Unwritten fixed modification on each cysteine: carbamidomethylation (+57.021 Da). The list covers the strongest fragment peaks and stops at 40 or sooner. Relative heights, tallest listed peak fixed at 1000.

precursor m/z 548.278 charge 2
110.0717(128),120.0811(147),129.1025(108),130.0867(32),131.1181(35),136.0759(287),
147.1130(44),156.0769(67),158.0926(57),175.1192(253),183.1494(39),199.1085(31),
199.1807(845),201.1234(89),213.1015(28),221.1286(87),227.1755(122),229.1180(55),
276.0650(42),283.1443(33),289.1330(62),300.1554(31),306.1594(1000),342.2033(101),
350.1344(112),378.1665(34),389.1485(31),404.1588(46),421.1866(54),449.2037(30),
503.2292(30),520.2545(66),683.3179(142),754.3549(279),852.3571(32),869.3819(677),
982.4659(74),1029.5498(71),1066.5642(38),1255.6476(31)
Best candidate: LIDAYVDMR
Estimated confidence: very high
Lower-ranked matches: -
Mods: none
Formula: C48H78N12O15S
Calculated monoisotopic mass: 1094.5430 Da
Cleavages seen: 8 of 8
Observed mass: 1094.541 Da
Residues whose order the peaks leave open: none
Identified fragments: 136.0759: immonium Y | 158.0926: y1-NH3 | 175.1192: y1 | 199.1807: a2 | 201.1234: internal-ID-CO | 227.1755: b2 | 229.1180: internal-ID | 289.1330: y2-NH3 | 300.1554: internal-IDA | 306.1594: y2 | 342.2033: b3 | 350.1344: internal-DAY | 378.1665: internal-YVD | 404.1588: y3-NH3 | 421.1866: y3 | 449.2037: internal-DAYV | 503.2292: y4-NH3 | 520.2545: y4 | 683.3179: y5 | 754.3549: y6 | 852.3571: y7-NH3 | 869.3819: y7 | 982.4659: y8

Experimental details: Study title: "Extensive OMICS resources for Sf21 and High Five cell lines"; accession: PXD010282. The study's record names Spodoptera frugiperda and Trichoplusia ni. Sample details: strain: Sf21; material: cells; extract: tryptic peptides, high pH reversed-phase prefractionated; method: MaxQuant Andromeda peak list, HCD FTMS. Protein digestion was performed with trypsin. Charge deconvolution was applied to those fragments whose charge was readable.